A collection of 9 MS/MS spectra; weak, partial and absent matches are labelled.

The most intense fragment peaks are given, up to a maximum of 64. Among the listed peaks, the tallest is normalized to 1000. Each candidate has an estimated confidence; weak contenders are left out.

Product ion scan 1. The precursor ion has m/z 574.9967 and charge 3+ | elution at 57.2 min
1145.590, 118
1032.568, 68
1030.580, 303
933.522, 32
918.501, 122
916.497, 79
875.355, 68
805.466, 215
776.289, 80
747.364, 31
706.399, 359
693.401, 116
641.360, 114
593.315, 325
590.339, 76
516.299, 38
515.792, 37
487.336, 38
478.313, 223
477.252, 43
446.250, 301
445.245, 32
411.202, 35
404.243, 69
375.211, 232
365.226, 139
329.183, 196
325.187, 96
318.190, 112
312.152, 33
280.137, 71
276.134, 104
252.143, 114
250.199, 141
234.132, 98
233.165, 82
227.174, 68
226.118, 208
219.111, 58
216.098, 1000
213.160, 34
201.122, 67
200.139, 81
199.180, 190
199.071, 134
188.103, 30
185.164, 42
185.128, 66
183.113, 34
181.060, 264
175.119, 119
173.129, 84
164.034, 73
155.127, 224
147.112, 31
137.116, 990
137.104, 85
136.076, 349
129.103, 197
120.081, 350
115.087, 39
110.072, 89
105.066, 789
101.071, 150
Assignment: SQLLK(+8.01)DPQVLFAGYK(+8.01) 99%
Precursor error: -0.3 ppm
Matched intensity: 72%
Stretches of unproven order: S1-Q2, K5-D6
Peaks accounted for: 155.127 y(1), 318.190 y(2), 375.211 y(3), 446.250 y(4), 593.315 y(5), 706.399 y(6), 805.466 y(7), 933.522 y(8), 1030.580 y(9), 515.792 y(9)^2, 641.360 y(11)^2, 216.098 b(2), 329.183 b(3), 693.401 b(6), 918.501 b(8), 137.116 y(1)-H2O, 916.497 y(8)-NH3, 199.071 b(2)-NH3, 312.152 b(3)-NH3, 188.103 a(2), 185.164 internal VL-CO, 199.180 internal LL-CO, 213.160 internal VL, 219.111 internal FA, 226.118 internal PQ, 227.174 internal LL, 250.199 internal LK(+8.01), 252.143 internal K(+8.01)D, 276.134 internal FAG, 325.187 internal PQV, 365.226 internal LK(+8.01)D, 477.252 internal K(+8.01)DPQ, 478.313 internal LLK(+8.01)D, 101.071 immonium Q, 120.081 immonium F, 136.076 immonium Y, 516.299 y(9)^2 13C

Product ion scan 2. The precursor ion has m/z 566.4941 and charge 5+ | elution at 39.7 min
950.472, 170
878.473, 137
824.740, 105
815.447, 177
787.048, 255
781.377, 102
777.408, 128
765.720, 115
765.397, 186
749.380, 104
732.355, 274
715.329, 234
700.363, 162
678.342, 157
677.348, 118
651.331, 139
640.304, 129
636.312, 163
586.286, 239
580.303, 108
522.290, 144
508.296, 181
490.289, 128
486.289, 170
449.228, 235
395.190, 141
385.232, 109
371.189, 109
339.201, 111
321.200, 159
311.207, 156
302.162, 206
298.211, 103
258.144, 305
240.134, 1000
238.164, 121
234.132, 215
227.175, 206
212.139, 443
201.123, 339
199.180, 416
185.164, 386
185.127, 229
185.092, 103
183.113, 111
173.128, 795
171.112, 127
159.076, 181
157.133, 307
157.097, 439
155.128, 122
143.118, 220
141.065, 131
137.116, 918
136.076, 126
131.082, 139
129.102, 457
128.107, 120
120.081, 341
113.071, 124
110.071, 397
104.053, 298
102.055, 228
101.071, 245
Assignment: VGTVIGSNK(+8.01)LEQMPSK(+8.01)EDAIEHFM(+15.99)K(+8.01) 90%
Precursor error: +1.1 ppm
Matched intensity: 51%
Stretches of unproven order: V1-G2, G6-M13, P14-I20
Peaks accounted for: 155.128 y(1), 302.162 y(2), 449.228 y(3), 586.286 y(4), 715.329 y(5), 732.355 y(12)^2, 787.048 y(20)^3, 824.740 y(21)^3, 157.097 b(2), 258.144 b(3), 137.116 y(1)-H2O, 238.164 y(2)-CH4SO, 385.232 y(3)-CH4SO, 522.290 y(4)-CH4SO, 651.331 y(5)-CH4SO, 950.472 y(8)-CH4SO, 700.363 y(12)-CH4SO^2, 240.134 b(3)-H2O, 339.201 b(4)-H2O, 129.102 a(2), 321.200 internal PSK(+8.01), 371.189 internal LEQ, 101.071 immonium Q, 102.055 immonium E, 104.053 immonium M, 110.071 immonium H, 120.081 immonium F

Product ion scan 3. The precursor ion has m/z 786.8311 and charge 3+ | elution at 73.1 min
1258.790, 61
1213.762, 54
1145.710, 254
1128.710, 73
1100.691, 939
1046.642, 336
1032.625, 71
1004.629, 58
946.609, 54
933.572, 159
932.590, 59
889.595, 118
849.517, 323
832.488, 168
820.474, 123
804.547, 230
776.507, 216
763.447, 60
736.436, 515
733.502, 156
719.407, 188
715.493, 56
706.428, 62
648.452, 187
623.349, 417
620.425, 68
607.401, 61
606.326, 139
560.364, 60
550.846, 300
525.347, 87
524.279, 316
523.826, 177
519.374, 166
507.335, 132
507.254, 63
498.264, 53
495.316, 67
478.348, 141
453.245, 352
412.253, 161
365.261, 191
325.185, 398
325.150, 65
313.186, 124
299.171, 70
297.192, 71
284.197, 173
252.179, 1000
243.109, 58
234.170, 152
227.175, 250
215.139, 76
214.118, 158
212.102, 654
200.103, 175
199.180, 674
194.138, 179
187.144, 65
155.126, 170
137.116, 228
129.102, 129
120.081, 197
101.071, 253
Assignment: LLGK(+8.01)VTIAQGGVLPNIQAVLLPK(+8.01) 99%
Precursor error: -1.3 ppm
Matched intensity: 77%
Stretches of unproven order: K4-V5, P14-N15, A18-V19
Peaks accounted for: 155.126 y(1), 252.179 y(2), 365.261 y(3), 478.348 y(4), 648.452 y(6), 776.507 y(7), 889.595 y(8), 1100.691 y(10), 550.846 y(10)^2, 1213.762 y(11), 227.175 b(2), 284.197 b(3), 519.374 b(5), 620.425 b(6), 733.502 b(7), 804.547 b(8), 932.590 b(9), 495.316 b(10)^2, 1046.642 b(11), 523.826 b(11)^2, 1145.710 b(12), 1258.790 b(13), 137.116 y(1)-H2O, 234.170 y(2)-H2O, 715.493 b(7)-H2O, 199.180 a(2), 187.144 internal TI-CO, 194.138 internal GK(+8.01), 200.103 internal AQ, 212.102 internal PN, 214.118 internal GGV, 215.139 internal TI, 243.109 internal QGG, 299.171 internal QAV, 313.186 internal IAQ, 325.185 internal LPN, 412.253 internal IQAV, 453.245 internal PNIQ, 524.279 internal PNIQA, 623.349 internal PNIQAV, 101.071 immonium Q

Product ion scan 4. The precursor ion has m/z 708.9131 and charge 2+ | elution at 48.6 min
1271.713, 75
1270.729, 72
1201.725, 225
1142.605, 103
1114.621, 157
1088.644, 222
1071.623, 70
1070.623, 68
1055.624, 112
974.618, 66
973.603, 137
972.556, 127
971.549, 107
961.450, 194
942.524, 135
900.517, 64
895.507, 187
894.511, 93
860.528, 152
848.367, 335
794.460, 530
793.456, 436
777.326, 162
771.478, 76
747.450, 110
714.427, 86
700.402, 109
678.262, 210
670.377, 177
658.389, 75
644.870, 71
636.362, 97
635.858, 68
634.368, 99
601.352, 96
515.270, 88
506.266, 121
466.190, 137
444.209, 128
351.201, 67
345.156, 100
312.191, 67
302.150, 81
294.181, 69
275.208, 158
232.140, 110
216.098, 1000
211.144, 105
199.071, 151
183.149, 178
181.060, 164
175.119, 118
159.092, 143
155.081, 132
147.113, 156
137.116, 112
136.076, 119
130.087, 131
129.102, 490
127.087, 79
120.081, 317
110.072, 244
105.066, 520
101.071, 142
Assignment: not identified

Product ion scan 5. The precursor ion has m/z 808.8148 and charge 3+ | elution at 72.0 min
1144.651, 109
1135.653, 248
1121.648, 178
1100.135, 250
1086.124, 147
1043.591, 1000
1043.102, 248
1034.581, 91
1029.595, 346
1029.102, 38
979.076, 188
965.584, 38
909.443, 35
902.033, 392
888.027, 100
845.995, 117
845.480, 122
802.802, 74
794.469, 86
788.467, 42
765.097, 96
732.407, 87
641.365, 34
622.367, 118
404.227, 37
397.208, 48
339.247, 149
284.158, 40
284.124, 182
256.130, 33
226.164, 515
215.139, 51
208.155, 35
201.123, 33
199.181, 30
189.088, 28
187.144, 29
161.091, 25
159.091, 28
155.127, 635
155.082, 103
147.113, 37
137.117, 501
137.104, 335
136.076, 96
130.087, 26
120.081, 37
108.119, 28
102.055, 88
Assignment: STITSR(+10.01)EIQTAVR(+10.01)LLLPGELAK(+8.01) 90%
Precursor error: +4.9 ppm
Matched intensity: 67%
Stretches of unproven order: S1-T2, I3-R13, P17-G18
Peaks accounted for: 155.127 y(1), 226.164 y(2), 339.247 y(3), 622.367 y(6), 189.088 b(2), 732.407 b(13)^2, 902.033 b(16)^2, 979.076 b(18)^2, 1043.591 b(19)^2, 1100.135 b(20)^2, 1135.653 b(21)^2, 137.117 y(1)-H2O, 208.155 y(2)-H2O, 284.158 b(3)-H2O, 1034.581 b(19)-H2O^2, 161.091 a(2), 802.802 precursor-H2O^3, 155.082 internal PG, 187.144 internal TI-CO, 215.139 internal TI, 284.124 internal PGE, 397.208 internal LPGE, 102.055 immonium E

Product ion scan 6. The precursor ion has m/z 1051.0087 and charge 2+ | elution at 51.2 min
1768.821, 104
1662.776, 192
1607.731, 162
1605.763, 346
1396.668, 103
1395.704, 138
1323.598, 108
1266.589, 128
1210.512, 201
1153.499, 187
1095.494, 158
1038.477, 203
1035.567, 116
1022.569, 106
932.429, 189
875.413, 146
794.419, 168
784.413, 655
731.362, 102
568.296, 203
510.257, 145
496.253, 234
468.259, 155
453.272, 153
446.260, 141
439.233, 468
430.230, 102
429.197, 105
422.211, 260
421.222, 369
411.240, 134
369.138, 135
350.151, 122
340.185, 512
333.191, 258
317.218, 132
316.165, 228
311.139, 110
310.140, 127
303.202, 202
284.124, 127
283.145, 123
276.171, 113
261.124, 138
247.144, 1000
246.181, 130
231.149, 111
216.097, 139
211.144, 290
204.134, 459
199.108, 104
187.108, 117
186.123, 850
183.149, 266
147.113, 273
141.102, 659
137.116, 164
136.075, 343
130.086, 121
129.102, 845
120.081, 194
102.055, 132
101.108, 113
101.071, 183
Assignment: KFYPLEIDYGQDE(+57.02)EAVK 30%; KFYPLEIDYGQD(+57.02)EEAVK 25%; KFYPLE(+57.02)IDYGQDEEAVK 5%
Peaks accounted for (top candidate): 147.113 y(1), 246.181 y(2), 317.218 y(3), 446.260 y(4), 875.413 y(7), 932.429 y(8), 1095.494 y(9), 1210.512 y(10), 1323.598 y(11), 1662.776 y(14), 276.171 b(2), 439.233 b(3), 129.102 y(1)-H2O, 130.086 y(1)-NH3, 421.222 b(3)-H2O, 422.211 b(3)-NH3, 101.108 a(1), 411.240 a(3), 340.185 internal PLE, 453.272 internal PLEI, 568.296 internal PLEID, 731.362 internal PLEIDY, 101.071 immonium Q, 102.055 immonium E, 120.081 immonium F, 136.075 immonium Y

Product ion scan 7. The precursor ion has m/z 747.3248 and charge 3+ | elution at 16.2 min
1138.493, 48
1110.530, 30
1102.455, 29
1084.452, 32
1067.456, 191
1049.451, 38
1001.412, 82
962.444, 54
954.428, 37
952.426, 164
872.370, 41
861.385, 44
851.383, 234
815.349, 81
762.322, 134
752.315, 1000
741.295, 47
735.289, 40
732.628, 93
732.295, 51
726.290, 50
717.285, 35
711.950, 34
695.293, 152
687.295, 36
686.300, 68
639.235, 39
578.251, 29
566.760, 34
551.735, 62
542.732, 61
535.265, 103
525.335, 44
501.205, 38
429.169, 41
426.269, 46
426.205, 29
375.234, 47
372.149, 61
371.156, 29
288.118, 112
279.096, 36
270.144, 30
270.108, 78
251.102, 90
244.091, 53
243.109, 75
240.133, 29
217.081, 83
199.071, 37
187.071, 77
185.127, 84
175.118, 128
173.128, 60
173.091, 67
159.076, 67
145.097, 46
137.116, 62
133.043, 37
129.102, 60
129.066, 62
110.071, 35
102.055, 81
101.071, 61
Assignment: AGNEKE(+57.02)EGETADTVGC(+57.02)C(+57.02)SLR 30%; AGNEK(+57.02)EEGETADTVGC(+57.02)C(+57.02)SLR 20%; AGNE(+57.02)KEEGETADTVGC(+57.02)C(+57.02)SLR 20%; AGNEKEE(+57.02)GETADTVGC(+57.02)C(+57.02)SLR 5%
Peaks accounted for (top candidate): 175.118 y(1), 375.234 y(3), 535.265 y(4), 695.293 y(5), 752.315 y(6), 851.383 y(7), 952.426 y(8), 1067.456 y(9), 1138.493 y(10), 129.066 b(2), 243.109 b(3), 372.149 b(4), 815.349 b(7), 872.370 b(8), 1001.412 b(9), 501.205 b(9)^2, 1102.455 b(10), 551.735 b(10)^2, 735.289 y(6)-NH3, 1049.451 y(9)-H2O, 1084.452 b(10)-H2O, 542.732 b(10)-H2O^2, 578.251 b(11)-H2O^2, 101.071 a(2), 145.097 internal TA-CO, 159.076 internal EG-CO, 173.091 internal TA, 187.071 internal EG, 199.071 internal DT-H2O, 217.081 internal DT, 244.091 internal NE, 270.108 internal GET-H2O, 288.118 internal GET, 102.055 immonium E, 133.043 immonium C(cam)

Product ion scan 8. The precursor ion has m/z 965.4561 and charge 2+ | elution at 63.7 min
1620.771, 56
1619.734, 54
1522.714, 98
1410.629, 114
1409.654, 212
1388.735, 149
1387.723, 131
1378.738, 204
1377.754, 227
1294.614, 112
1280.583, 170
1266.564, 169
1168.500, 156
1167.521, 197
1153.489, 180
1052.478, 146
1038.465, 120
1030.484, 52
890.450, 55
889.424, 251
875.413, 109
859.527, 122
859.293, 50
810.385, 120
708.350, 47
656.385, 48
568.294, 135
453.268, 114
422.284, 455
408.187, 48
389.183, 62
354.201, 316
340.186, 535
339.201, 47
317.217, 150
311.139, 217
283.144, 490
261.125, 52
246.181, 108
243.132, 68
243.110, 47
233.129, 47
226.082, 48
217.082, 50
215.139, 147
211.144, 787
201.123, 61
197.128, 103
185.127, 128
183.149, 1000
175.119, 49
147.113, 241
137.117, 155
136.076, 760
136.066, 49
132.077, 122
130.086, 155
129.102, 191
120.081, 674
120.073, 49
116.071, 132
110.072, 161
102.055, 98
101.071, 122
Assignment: FYPLEIDYGQDE(+14.02)EAVK 35%; FYPLEIDYGQDEE(+14.02)AVK 35%; FYPLEIDYGQD(+14.02)EEAVK 10%; FYPLE(+14.02)IDYGQDEEAVK 5%
Peaks accounted for (top candidate): 147.113 y(1), 246.181 y(2), 317.217 y(3), 889.424 y(8), 1052.478 y(9), 1167.521 y(10), 1280.583 y(11), 1409.654 y(12), 1522.714 y(13), 810.385 y(14)^2, 311.139 b(2), 408.187 b(3), 129.102 y(1)-H2O, 130.086 y(1)-NH3, 283.144 a(2), 340.186 internal PLE, 453.268 internal PLEI, 568.294 internal PLEID, 101.071 immonium Q, 102.055 immonium E, 120.081 immonium F, 136.076 immonium Y

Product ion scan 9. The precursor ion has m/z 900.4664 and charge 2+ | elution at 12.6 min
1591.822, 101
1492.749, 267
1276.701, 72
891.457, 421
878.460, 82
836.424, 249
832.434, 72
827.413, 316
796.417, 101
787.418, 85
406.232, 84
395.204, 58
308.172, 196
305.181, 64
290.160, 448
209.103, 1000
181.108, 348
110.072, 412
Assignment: HAVSEGTKAVTKYTSAK + a sodium ion in place of a proton (+21.982 Da) (site open) 40%
Peaks accounted for: 305.181 y(3), 406.232 y(4), 1492.749 y(14), 1591.822 y(15), 796.417 y(15)^2, 209.103 b(2), 308.172 b(3), 395.204 b(4), 827.413 b(16)^2, 787.418 y(15)-H2O^2, 290.160 b(3)-H2O, 181.108 a(2), 891.457 precursor-H2O^2, 110.072 immonium H

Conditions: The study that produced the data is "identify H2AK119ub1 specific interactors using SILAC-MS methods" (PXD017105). Species: Homo sapiens. Conditions of this sample: strain: HEK293T; material: nuclear extract pull-down; extract: mononucleosome pull-down, in-gel digest; bait: H2AK119ub1 mononucleosome and unmodified H2A mononucleosome mixed. Enzyme used for proteolysis: trypsin. Acquisition details: instrument Q Exactive, fragmentation HCD.